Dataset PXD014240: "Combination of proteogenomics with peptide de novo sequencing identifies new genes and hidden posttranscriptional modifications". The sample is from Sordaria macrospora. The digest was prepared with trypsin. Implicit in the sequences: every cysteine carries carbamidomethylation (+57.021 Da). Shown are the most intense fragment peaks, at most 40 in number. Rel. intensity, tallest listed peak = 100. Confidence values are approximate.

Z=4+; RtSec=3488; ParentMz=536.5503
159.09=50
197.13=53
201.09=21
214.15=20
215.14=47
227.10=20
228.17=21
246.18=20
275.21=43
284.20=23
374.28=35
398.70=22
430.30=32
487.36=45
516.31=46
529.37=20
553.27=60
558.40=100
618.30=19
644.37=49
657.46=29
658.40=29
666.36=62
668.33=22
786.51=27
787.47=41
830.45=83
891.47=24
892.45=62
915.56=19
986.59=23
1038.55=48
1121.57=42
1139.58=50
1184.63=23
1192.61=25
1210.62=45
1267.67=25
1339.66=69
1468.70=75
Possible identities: no peptide assigned